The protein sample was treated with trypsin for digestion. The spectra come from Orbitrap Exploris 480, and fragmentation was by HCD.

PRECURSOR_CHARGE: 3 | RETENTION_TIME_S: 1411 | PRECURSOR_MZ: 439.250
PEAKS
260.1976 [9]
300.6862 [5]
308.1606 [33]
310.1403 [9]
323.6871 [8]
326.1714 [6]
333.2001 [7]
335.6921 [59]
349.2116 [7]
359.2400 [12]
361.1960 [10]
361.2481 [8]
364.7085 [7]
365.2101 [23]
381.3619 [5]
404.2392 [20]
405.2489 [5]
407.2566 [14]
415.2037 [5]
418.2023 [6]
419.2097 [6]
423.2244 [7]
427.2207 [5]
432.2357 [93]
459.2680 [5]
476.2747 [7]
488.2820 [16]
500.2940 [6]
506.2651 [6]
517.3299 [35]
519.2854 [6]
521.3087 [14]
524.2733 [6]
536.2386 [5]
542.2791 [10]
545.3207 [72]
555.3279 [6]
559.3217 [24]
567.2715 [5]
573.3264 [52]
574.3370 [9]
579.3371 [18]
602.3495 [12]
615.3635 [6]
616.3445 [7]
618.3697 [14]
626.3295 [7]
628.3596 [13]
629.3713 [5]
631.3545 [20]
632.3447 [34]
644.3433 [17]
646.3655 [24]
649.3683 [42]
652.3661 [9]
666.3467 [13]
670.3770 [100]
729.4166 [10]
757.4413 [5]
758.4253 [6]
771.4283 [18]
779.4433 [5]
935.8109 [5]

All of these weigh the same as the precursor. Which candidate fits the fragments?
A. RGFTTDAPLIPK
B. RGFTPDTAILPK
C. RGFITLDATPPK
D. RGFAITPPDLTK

Option D.

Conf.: secure
Labelled peaks: y3 = 361.2481, y4 = 476.2747, y5 = 573.3264, y6 = 670.3770, y6++ = 335.6921, y7 = 771.4283, b3 = 361.1960, b4 = 432.2357, b5 = 545.3207, b6 = 646.3655, b6++ = 323.6871, y6-H2O = 652.3661, b4-NH3 = 415.2037, b6-H2O = 628.3596, a3 = 333.2001, a4 = 404.2392, a6 = 618.3697, PPD internal = 310.1403, PDL internal = 326.1714, PPDL internal = 423.2244, PDLT internal = 427.2207, PPDLT internal = 524.2733